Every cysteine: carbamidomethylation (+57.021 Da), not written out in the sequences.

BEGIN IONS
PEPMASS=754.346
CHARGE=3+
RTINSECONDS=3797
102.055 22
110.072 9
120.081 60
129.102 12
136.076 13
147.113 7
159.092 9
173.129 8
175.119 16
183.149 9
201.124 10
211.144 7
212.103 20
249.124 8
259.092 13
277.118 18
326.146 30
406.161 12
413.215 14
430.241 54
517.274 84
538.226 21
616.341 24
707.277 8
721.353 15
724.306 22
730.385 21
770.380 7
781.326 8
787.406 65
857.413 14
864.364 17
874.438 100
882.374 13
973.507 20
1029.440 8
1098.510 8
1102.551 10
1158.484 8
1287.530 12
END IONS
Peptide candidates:
* PNNPDWGTFEEVSGNVSPGTR as its M+1 isotope: 0.90
Mods: none | Formula: C97H142N28O35 | Monoisotopic mass: 2259.0192 Da
Assignments:
imm. E: 102.055
imm. F: 120.081
imm. W: 159.092
y1+: 175.119
b2+: 212.103
int. TF: 249.124
int. EE: 259.092
int. FE: 277.118
b3+: 326.146
int. FEE: 406.161
y4-NH3+: 413.215
y4+: 430.241
y5+: 517.274
b5+: 538.226
y6+: 616.341
b6-NH3+: 707.277
b6+: 724.306
y7+: 730.385
y8-NH3+: 770.380
b7+: 781.326
y8+: 787.406
y9-NH3+: 857.413
b8-H2O+: 864.364
y9+: 874.438
b8+: 882.374
y10+: 973.507
b9+: 1029.440
y11+: 1102.551
b10+: 1158.484
b11+: 1287.530

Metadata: Taxonomy: Homo sapiens. Sample details: material: kidney tissue; method: LC-MS/MS, Q Exactive HF. Peptides were produced with trypsin as the protease. Fragmentation method: HCD.